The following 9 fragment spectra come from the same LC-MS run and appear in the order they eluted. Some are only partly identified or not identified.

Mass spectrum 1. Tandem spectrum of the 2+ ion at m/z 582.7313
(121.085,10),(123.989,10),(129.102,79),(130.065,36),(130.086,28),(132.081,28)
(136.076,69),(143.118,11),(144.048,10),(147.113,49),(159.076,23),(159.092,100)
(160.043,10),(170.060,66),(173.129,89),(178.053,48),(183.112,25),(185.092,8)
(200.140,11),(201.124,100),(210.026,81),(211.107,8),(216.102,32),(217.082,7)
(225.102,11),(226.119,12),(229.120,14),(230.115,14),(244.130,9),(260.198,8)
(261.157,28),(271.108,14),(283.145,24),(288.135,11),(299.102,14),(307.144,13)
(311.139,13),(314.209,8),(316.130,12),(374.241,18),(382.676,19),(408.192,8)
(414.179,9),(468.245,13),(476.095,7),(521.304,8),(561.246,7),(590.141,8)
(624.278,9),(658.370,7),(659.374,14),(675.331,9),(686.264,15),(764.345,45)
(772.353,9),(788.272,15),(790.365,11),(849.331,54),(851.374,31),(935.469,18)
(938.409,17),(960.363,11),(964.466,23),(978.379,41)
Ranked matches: none found

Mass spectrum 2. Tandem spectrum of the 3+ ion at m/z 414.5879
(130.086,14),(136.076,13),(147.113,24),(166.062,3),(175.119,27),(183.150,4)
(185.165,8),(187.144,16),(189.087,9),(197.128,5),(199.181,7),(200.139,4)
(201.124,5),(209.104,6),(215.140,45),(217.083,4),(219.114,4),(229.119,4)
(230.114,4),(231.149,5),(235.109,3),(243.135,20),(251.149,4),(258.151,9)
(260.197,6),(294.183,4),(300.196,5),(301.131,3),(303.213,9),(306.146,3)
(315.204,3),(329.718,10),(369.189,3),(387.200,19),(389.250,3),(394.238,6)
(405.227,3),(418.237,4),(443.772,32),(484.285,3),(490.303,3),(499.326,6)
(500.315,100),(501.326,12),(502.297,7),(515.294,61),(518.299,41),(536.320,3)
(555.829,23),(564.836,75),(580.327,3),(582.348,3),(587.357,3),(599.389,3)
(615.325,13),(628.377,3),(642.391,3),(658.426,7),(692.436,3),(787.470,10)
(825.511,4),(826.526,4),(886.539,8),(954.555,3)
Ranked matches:
#1 IEIILKDEIR | 65%
Peak assignments:
y8^2: 500.315
y9^2: 564.836
a2: 215.140
y7^2: 443.772
y1: 175.119
y9-H2O^2: 555.829
b2: 243.135
y7: 886.539
b7: 825.511
b8: 954.555

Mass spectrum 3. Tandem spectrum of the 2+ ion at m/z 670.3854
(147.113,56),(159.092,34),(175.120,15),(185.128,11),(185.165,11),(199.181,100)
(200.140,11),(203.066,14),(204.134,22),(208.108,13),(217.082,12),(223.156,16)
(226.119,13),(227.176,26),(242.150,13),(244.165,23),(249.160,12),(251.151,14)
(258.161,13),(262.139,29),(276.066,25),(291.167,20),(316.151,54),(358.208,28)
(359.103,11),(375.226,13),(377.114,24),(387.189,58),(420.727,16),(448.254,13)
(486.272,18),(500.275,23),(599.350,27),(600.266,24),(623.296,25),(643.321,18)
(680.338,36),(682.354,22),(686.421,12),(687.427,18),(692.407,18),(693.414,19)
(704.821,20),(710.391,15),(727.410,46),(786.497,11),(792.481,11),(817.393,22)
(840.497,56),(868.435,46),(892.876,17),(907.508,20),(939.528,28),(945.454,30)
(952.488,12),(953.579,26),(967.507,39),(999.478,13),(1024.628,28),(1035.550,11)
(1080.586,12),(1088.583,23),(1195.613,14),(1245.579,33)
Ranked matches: no confident match
Seems to contain ions of: IIC[+57.0215]DTYGGWGAHGGGAFSGK [z=3] - y1 147.113, y2 204.134, b2 227.176, y3 291.167, y8 680.338, y9 817.393, y11 945.454, y14 1245.579

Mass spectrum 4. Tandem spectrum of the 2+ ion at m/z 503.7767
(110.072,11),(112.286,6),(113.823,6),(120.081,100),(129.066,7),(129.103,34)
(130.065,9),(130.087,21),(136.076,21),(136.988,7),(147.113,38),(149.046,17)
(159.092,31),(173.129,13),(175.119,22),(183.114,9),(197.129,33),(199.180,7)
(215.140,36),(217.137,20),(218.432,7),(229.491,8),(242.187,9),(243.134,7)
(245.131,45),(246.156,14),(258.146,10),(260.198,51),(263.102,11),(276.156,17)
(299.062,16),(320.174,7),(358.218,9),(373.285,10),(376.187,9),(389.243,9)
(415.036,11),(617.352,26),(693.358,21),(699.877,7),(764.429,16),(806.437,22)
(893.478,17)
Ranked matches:
#1 ELFDLLEK | 85%
Chemical formula: C47H75N9O15; Calculated mass: 1005.5383 Da; Explained intensity: 40%; Cleavages seen: 5 of 7; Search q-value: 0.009
Peak assignments:
Imm-F: 120.081
y1: 147.113
a2: 215.140
y1-H2O: 129.103
y5: 617.352
y1-NH3: 130.087
y2: 276.156
y6: 764.429
y2-H2O: 258.146
int(LFD): 376.187
y3: 389.243
b2: 243.134

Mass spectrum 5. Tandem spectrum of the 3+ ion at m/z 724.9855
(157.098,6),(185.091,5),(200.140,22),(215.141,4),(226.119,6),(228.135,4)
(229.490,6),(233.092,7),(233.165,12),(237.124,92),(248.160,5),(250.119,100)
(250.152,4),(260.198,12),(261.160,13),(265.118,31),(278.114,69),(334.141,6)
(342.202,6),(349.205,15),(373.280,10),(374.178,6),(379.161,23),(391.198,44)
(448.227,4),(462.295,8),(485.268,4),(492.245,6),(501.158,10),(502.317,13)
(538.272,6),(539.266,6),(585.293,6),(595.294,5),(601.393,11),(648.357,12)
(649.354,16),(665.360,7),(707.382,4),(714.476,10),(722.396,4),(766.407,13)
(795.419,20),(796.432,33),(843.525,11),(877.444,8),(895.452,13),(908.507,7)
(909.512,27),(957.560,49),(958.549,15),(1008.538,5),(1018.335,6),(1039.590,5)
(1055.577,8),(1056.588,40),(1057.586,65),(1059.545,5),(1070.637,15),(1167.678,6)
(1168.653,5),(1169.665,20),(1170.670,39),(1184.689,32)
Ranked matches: no reliable match
Seems to contain ions of: NYIFIFGEITTK [z=2] - y2 248.160, b2 278.114, y3 349.205, b3 391.198, y4 462.295, y6 648.357, y7 795.419, y8 908.507, y9 1055.577

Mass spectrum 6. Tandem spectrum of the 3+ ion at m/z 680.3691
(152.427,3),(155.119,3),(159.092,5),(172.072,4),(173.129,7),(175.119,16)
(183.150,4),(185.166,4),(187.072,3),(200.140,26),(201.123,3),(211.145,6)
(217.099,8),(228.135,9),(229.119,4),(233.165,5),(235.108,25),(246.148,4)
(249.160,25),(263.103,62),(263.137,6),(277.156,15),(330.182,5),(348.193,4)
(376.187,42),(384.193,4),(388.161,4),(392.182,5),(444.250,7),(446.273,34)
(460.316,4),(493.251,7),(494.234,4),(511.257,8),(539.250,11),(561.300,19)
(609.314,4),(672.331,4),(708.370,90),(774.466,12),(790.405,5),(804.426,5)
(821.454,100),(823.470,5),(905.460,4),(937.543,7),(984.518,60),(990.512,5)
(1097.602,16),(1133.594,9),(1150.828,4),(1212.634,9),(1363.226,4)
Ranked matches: no confident match
Seems to contain ions of: FDLYIFDASIR [z=2] - y1 175.119, b2 263.103, b3 376.187, y4 446.273, b4 539.250, y5 561.300, y6 708.370, y7 821.454, y8 984.518, y9 1097.602, y10 1212.634

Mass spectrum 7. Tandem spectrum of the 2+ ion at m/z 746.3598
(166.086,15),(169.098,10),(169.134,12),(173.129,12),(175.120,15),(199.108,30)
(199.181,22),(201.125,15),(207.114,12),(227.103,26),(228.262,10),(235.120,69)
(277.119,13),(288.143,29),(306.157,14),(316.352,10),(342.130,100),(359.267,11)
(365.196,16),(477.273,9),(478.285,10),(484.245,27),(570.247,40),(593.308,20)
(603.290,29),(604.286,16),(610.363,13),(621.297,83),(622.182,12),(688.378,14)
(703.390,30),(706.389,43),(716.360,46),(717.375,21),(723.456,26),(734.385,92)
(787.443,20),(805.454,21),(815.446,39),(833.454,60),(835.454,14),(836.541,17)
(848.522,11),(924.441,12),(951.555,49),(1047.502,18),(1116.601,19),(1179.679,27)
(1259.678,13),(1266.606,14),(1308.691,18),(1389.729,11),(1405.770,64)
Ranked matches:
#1 DLYTQFMDRFR | 30%
Peak assignments:
b5: 621.297
y4: 593.308
y1: 175.120
a2: 201.125
y3: 478.285
Likely interfering peptide: HPALSDIVPEDIDILNHLVK [z=3] - b2 235.120, b3 306.157, y3 359.267, y5 610.363, y6 723.456, b7 734.385, b8 833.454, y7 836.541, y10 1179.679, y12 1405.770

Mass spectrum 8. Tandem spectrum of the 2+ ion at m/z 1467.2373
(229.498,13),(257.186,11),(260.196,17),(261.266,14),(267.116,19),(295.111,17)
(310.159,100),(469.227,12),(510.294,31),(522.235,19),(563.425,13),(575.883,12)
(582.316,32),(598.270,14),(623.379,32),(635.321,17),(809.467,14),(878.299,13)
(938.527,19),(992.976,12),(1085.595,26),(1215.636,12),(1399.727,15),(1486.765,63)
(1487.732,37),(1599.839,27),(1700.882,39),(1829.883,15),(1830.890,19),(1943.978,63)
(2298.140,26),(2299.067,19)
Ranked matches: unassigned

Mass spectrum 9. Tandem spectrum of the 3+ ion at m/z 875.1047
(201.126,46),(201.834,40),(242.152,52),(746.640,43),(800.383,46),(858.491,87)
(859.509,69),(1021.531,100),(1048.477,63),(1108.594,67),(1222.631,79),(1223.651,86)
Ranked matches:
#1 EKDENALC[+57.0215]SIIQNSYADLADIIK | 60%
Peak assignments:
y8: 858.491
y11: 1222.631
y10: 1108.594
b7: 800.383

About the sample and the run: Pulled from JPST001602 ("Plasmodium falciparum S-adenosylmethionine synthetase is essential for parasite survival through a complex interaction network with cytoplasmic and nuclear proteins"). The study characterises S-adenosylmethionine synthetase (PfSAMS) of Plasmodium falciparum with a conditional knockdown and proximity-dependent biotin identification (BioID). Parasite lines expressing PfSAMS fused to GFP-BirA were biotin-labelled, and biotinylated proteins from schizonts or gametocytes were enriched on streptavidin and compared with controls to define the PfSAMS interaction network. Conditions of this sample: organism: Plasmodium falciparum; strain: NF54; extract: streptavidin pull-down of biotinylated proteins; method: nanoLC-MS/MS Orbitrap Exploris 480 DDA positive mode. Digested with trypsin. Tandem mass spectra were obtained by HCD.